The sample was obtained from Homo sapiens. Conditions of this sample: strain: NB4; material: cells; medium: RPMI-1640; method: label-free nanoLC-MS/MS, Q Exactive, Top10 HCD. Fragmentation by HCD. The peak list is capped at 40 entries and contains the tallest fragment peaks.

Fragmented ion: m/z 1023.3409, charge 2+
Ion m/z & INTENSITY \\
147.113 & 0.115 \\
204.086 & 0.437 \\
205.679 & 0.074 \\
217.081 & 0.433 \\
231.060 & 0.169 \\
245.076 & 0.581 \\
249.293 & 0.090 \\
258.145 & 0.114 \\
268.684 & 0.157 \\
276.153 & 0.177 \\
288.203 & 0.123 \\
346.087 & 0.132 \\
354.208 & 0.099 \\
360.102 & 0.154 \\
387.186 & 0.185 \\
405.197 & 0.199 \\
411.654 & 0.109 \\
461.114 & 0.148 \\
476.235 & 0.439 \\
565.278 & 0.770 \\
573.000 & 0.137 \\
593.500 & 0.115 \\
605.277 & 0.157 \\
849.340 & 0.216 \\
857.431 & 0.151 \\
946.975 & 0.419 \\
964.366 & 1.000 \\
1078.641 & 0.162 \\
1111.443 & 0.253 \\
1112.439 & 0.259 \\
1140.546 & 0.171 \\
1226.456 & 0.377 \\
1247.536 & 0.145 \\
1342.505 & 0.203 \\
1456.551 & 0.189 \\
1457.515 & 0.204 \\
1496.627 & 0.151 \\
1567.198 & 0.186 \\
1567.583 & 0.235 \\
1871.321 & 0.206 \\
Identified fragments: 147.113 -> y1, 276.153 -> y2, 405.197 -> y3, 476.235 -> y4, 605.277 -> y5, 849.340 -> y7, 964.366 -> y8, 1111.443 -> y9, 1226.456 -> y10, 245.076 -> b2, 360.102 -> b3, 258.145 -> y2-18, 387.186 -> y3-18, 217.081 -> a2, 231.060 -> int DD, 346.087 -> int DDD, 461.114 -> int DDDD, 1112.439 -> y9 M+1
Interpretation: DEDDDDDDFDDEEAEEK
ID confidence: firm
Calculated monoisotopic mass: 2044.6665 Da; Share of listed intensity explained: 53%; Backbone bonds with an ion: 11 of 16; Protein match: Nucleophosmin (NPM1, P06748); Species: Homo sapiens; Neutral mass: 2044.667 Da; Order not fixed by the main ion series: D1-E2, D11-E12